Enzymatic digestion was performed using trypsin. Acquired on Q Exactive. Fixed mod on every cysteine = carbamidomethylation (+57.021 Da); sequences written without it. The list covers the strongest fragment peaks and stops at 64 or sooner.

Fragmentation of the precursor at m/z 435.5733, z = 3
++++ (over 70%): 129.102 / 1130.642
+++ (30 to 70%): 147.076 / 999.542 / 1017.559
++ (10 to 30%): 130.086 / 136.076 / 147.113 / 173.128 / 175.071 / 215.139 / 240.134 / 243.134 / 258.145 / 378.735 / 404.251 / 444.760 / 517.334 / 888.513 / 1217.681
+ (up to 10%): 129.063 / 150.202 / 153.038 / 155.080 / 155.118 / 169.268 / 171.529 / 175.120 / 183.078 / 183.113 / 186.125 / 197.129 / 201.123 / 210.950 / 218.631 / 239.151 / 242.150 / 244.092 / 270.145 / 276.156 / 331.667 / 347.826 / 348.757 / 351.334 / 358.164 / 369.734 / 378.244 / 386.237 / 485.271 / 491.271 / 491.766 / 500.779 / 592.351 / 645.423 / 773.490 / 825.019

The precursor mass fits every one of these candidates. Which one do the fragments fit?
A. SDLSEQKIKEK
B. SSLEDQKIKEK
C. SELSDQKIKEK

Select B (SSLEDQKIKEK). Per candidate, the matched b and y ions number 7 for A, 12 for B and 9 for C.

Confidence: confident, 99%
Peak identities: 1130.642 (y9), 129.102 (y1-H2O), 999.542 (y8-H2O), 1017.559 (y8), 147.076 (a2), 1217.681 (y10), 173.128 (int. SL-CO), 175.071 (b2), 888.513 (y7), 258.145 (y2-H2O), 147.113 (y1), 404.251 (y3), 215.139 (int. LE-CO), 517.334 (y4), 130.086 (y1-NH3), 378.735 (y6-NH3++), 444.760 (y7++), 243.134 (int. LE), 378.244 (y6-H2O++), 201.123 (int. SL), 276.156 (y2), 386.237 (y3-H2O), 773.490 (y6), 358.164 (int. LED), 645.423 (y5), 485.271 (int. DQKI), 270.145 (b3-H2O), 244.092 (int. DQ), 183.113 (int. SL-H2O)